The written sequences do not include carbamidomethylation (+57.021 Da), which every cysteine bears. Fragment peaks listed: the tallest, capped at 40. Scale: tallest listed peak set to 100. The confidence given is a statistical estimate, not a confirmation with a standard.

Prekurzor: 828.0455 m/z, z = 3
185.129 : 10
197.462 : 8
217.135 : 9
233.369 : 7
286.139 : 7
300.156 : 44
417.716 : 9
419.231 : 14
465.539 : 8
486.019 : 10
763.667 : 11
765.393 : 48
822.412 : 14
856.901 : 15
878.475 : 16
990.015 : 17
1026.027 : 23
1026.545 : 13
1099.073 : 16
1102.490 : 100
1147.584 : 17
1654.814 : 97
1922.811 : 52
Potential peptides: {"ALDFIGGM[Oxidation]NTSASVPHSMDESTAK": "uncertain"}
Observed mass: 2481.115 Da
Fragment annotation: {"185.129": "b2", "300.156": "b3", "1102.490": "y10", "1922.811": "y19"}

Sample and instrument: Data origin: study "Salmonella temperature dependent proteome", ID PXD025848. The sample was obtained from Salmonella enterica subsp. enterica serovar Typhimurium str. 14028S. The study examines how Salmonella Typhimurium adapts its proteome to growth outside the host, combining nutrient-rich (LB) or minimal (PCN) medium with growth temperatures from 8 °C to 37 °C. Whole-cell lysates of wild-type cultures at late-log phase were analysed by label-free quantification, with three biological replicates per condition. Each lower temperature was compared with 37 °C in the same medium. Digest: trypsin. Mass spectrometer: Q Exactive.